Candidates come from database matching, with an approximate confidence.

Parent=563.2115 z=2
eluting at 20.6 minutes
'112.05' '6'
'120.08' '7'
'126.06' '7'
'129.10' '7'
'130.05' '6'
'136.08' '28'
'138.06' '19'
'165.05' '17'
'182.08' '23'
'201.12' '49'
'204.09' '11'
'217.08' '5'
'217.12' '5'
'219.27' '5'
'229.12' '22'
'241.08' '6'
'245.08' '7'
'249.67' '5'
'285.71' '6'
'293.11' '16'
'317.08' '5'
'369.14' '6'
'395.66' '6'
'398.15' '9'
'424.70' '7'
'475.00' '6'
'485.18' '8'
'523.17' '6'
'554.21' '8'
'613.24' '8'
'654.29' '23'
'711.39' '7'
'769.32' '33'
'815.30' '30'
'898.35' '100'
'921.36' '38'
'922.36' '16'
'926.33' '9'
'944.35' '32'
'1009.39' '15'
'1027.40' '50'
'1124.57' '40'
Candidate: MEHSQSDEY, probability 0.99
Modified residues: none
Precursor mass error: +0.3 ppm
Backbone bonds with an ion: 5 of 8
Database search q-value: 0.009
Protein: Dedicator of cytokinesis protein 2 (DOCK2, Q92608)
Residues: 661-669
Labelled peaks: 136.08 = imm(Y) | 182.08 = y1 | 293.11 = y2-H2O | 398.15 = b3 | 485.18 = b4 | 554.21 = precursor-H2O++ | 613.24 = b5 | 815.30 = b7 | 926.33 = b8-H2O | 944.35 = b8
Probably mixed in: VEEDSNRDY (2+, m/z 563.74): 229.12 = b2 | 654.29 = y5 | 769.32 = y6 | 898.35 = y7 | 1027.40 = y8

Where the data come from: Species: Homo sapiens. The sample: material: primary tumor tissue (sigmoid colon); clinical group: colon adenocarcinoma; extract: HLA class I peptides (W6/32 immunoprecipitation). The spectra come from peptides that were not subjected to protease digestion. Data acquired on Orbitrap Ascend.